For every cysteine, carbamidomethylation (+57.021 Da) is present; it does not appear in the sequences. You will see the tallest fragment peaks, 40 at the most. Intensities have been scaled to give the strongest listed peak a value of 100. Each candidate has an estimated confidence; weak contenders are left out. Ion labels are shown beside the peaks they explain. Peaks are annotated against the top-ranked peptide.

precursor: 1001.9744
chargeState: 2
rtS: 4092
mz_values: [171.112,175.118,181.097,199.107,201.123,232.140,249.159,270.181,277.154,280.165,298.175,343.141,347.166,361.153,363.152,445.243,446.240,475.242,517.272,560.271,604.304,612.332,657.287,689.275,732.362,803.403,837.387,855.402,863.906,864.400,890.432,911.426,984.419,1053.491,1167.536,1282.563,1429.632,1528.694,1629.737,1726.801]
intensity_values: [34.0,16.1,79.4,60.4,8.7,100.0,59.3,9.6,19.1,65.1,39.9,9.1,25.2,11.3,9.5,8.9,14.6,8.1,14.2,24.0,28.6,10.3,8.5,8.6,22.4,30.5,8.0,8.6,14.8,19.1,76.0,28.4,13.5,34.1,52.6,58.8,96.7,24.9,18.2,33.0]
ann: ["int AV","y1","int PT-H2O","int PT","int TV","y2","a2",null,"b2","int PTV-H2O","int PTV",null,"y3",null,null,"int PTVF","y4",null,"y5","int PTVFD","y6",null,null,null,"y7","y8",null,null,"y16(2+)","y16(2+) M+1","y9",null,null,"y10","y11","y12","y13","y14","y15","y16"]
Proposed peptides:
1. YIPTVFDNYSAQSAVDGR (99%)
Modified residues: none
Chemical formula: C89H131N23O30
Monoisotopic mass: 2001.9432 Da
From protein: Rho-related GTP-binding protein RhoG (RHOG, P84095)
Residues: 32-49
Organism: Homo sapiens
Measured neutral mass: 2001.934 Da
Residues whose order the peaks leave open: Y1-I2

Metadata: The material is from Homo sapiens. Acquired with HCD fragmentation.